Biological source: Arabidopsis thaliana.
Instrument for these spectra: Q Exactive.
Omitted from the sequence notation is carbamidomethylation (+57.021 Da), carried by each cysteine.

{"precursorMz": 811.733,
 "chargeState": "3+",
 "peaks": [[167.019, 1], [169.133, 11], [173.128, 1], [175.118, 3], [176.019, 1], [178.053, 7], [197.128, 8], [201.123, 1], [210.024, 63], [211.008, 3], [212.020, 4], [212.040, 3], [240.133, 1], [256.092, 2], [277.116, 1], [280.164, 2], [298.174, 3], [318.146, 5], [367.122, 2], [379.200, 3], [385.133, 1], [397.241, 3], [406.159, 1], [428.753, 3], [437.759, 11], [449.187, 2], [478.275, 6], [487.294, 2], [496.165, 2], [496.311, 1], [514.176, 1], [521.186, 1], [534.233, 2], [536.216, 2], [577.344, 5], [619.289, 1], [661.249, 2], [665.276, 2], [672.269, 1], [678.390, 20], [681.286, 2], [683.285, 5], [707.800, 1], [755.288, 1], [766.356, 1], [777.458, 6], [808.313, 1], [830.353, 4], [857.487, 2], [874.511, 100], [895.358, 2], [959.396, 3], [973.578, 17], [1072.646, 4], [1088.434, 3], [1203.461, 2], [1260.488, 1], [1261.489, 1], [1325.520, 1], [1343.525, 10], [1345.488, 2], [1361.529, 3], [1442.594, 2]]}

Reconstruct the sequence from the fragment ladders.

The neutral mass calculated from the precursor m/z 811.733 and charge 3+ is 2432.177 Da.

y series (read from the C-terminus; start 19.018, water plus a proton):
y1 175.118: +156.100 = R
y(n) 478.275: +303.157 = possibly F + R (order not shown)
y(n) 577.344: +99.069 = V
y(n) 678.390: +101.046 = T
y(n) 777.458: +99.068 = V
y(n) 874.511: +97.053 = P
y(n) 973.578: +99.067 = V
y(n) 1072.646: +99.068 = V
MH+ minus the last y ion: 1360.54 = a gap of unknown composition

With a proton (1.007) as the starting point, the b ladder from the N-terminus reads:
b(n) 318.146: +317.139 = possibly M + W (order not shown)
b(n) 449.187: +131.041 = M
b(n) 536.216: +87.029 = S
b(n) 683.285: +147.069 = F
b(n) 830.353: +147.068 = F
b(n) 959.396: +129.043 = E
b(n) 1088.434: +129.038 = E
b(n) 1203.461: +115.027 = D
b(n) 1260.488: +57.027 = G
b(n) 1361.529: +101.041 = T

Sequence with mass gaps: [317.139 Da]MSFFEEDGTVVPVTV[303.157 Da]R.

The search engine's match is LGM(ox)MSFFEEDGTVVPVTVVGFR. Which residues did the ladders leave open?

LGM(ox) accounts for the 317.139 gap (calc. 317.141).
VGF accounts for the 303.157 gap (calc. 303.158).
Total: 2432.176 Da calculated, 2432.177 Da from the precursor.

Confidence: 0.90
Not ruled out: LGMM(ox)SFFEEDGTVVPVTVVGFR, probability 0.10
Fragment matches (top candidate): y1 175.12, y4 478.28, y5 577.34, y6 678.39, y7 777.46, y8 874.51, y8^2 437.76, y9 973.58, y9^2 487.29, y10 1072.65, b3 318.15, b4 449.19, b5 536.22, b6 683.29, b7 830.35, b8 959.40, b9 1088.43, b10 1203.46, b11 1260.49, b12 1361.53, y8-NH3 857.49, y8-H2O^2 428.75, b6-CH4SO 619.29, b6-H2O 665.28, b7-CH4SO 766.36, b12-H2O 1343.53, b13-H2O 1442.59, VP-CO internal 169.13, TV-CO internal 173.13, VP internal 197.13, TV internal 201.12, FE internal 277.12, PVT-H2O internal 280.16, PVT internal 298.17, TVVP internal 397.24, FEE internal 406.16, PVTVV internal 496.31, FEED internal 521.19, b11 M+1 1261.49